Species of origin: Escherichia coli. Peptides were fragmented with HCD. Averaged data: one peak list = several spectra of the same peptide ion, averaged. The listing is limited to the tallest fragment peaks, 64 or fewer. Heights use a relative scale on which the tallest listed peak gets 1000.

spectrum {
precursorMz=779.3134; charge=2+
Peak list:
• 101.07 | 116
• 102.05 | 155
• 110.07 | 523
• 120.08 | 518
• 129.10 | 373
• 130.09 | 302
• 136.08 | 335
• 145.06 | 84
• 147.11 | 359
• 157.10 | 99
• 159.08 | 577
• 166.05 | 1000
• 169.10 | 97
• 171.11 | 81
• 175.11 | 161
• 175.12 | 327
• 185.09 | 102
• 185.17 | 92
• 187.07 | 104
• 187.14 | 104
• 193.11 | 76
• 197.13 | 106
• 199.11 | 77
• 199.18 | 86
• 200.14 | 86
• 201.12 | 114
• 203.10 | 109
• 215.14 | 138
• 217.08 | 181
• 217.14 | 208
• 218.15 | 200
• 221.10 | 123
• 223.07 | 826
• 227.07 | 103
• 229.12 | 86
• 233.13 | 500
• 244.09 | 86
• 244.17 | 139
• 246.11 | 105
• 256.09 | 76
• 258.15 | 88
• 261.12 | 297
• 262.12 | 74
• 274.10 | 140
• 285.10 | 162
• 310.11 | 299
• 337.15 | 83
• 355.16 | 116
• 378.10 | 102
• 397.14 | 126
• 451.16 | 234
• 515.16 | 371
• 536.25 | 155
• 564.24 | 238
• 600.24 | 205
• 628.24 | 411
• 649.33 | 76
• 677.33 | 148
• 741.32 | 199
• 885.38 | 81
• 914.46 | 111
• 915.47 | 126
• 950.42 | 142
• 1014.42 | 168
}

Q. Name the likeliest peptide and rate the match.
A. HM(+15.99)DDIISGEFSSGM(+15.99)
Probability correct: 0.99
Alternatives: none

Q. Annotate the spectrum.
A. 102.05 (imm(E)), 110.07 (imm(H)), 120.08 (imm(F)), 159.08 (y(2)-CH4SO), 166.05 (y(1)), 221.10 (b(2)-CH4SO), 223.07 (y(2)), 246.11 (y(3)-CH4SO), 256.09 (int SGE-H2O), 258.15 (int ISG), 274.10 (int SGE), 285.10 (b(2)), 310.11 (y(3)), 378.10 (int M(+15.99)DD), 397.14 (y(4)), 451.16 (b(4)-CH4SO), 515.16 (b(4)), 564.24 (b(5)-CH4SO), 600.24 (a(5)), 628.24 (b(5)), 677.33 (b(6)-CH4SO), 741.32 (b(6)), 885.38 (b(8)), 950.42 (b(9)-CH4SO), 1014.42 (b(9))

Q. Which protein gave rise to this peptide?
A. Ketol-acid reductoisomerase (NADP(+)) (ilvC, P05793), residues 303 to 316.